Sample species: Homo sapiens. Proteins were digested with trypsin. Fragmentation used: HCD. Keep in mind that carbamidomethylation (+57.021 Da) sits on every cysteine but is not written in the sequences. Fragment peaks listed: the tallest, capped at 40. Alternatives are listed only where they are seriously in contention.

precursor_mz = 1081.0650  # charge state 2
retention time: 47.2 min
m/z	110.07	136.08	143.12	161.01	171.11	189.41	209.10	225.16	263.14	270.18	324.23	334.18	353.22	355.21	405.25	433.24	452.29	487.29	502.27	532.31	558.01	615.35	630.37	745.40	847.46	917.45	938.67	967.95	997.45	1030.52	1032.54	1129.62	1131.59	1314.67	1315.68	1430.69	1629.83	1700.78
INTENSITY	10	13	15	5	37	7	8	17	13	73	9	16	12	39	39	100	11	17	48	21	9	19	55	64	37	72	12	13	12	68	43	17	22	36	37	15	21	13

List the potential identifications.
AVVYVSLDNAVLGDDKFHAK - very strong, 99%

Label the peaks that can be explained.
y3 +HAK at 355.21 | y4 +F at 502.27 | y5 +K at 630.37 | y6 +D at 745.40 | y8 +GD at 917.45 | y9 +L at 1030.52 | y10 +V at 1129.62 | y12 +NA at 1314.67 | y15 +SLD at 1629.83 | b2 +AV at 171.11 | b3 +V at 270.18 | b4 +Y at 433.24 | b5 +V at 532.31 | b8 +SLD at 847.46 | b10 +NA at 1032.54 | b11 +V at 1131.59 | a2 at 143.12 | a4 at 405.25 | int HA at 209.10 | int VY at 263.14 | imm(H) at 110.07 | imm(Y) at 136.08 | y12 isotope at 1315.68